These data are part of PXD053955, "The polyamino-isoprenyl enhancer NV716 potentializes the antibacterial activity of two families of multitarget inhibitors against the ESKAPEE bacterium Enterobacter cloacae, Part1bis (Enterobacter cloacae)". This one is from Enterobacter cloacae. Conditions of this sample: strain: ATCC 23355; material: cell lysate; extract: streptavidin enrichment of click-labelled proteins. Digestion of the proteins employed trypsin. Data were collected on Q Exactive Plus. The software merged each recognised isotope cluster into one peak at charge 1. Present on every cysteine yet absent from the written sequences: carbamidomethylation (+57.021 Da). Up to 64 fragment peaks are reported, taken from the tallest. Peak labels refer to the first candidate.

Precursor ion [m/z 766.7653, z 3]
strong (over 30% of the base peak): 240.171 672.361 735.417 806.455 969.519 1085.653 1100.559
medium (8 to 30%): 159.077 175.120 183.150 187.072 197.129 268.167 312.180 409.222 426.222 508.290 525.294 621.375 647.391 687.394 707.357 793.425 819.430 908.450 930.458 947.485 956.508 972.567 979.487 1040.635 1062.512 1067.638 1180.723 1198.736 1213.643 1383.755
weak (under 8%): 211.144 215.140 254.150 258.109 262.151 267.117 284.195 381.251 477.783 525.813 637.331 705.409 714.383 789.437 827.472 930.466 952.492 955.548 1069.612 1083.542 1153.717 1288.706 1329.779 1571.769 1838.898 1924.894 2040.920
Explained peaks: 175.120 is y1, 183.150 is internal IP-CO, 197.129 is internal TI-H2O, 211.144 is internal IP, 215.140 is internal TI, 262.151 is y2, 268.167 is internal PIG, 381.251 is internal IPIG, 409.222 is y3, 477.783 is b9-H2O++, 508.290 is y4, 621.375 is y5, 687.394 is b6-H2O, 705.409 is b6, 735.417 is y6, 789.437 is y7-NH3, 806.455 is y7, 952.492 is y8-NH3, 955.548 is b9-NH3, 969.519 is y8, 972.567 is b9, 1067.638 is b10-H2O, 1083.542 is y9-NH3, 1085.653 is b10, 1100.559 is y9, 1180.723 is b11-H2O, 1198.736 is b11, 1213.643 is y10, 1329.779 is b12, 1383.755 is y12
Assignment: QKHPTIPIGLLMYANLVFSR
Match probability: 99%
Modified residues: none
Molecular formula: C107H172N28O26S
Mass error: +1.0 ppm
Matched intensity: 61%
Backbone bonds with an ion: 13 of 19
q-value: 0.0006
From protein: Tryptophan synthase alpha chain (trpA, A0ABD0BYM1)
Precursor neutral mass: 2297.274 Da
Residues the ladder does not order: Q1-I6, P7-I8